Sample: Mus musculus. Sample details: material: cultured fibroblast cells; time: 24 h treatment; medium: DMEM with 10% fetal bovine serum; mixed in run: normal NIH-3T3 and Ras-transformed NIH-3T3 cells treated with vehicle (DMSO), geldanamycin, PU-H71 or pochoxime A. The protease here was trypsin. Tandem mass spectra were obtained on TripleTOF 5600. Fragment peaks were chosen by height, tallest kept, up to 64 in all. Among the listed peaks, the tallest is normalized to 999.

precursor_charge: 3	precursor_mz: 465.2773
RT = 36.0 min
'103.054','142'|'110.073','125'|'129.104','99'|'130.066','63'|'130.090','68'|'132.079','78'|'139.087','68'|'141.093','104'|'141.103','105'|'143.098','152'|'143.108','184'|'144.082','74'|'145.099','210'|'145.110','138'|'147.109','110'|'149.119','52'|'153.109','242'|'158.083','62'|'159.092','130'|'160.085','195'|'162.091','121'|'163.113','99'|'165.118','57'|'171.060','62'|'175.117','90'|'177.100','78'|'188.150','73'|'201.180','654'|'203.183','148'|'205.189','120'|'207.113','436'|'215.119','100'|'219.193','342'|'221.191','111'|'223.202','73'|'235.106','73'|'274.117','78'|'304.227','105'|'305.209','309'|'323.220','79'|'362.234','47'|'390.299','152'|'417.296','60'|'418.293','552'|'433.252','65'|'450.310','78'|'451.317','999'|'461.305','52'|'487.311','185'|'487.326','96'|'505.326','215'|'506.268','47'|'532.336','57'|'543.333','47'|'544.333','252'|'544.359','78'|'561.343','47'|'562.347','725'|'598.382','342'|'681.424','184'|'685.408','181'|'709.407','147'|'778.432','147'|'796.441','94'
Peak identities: 451.317 y1, 598.382 y2, 685.408 y3, 418.293 b1, 505.326 b2, 562.347 b3, 709.407 b4, 796.441 b5, 487.311 b2-H2O, 544.333 b3-H2O, 778.432 b5-H2O, 390.299 a1, 305.209 intact tag
ID: [iTRAQ8plex]-LSGFSFK[iTRAQ8plex] (almost certain)
Modifications: an iTRAQ 8-plex tag on the N-terminus and an iTRAQ 8-plex tag on K7 | Molecular formula: C52[13C]14H104N14[15N]2O16 | Theoretical neutral mass: 1392.8227 Da | Precursor error: -9.0 ppm | Explained intensity: 41% | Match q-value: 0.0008 | Protein: Myristoylated alanine-rich C-kinase substrate (Marcks, P26645) | Order not fixed by the main ion series: none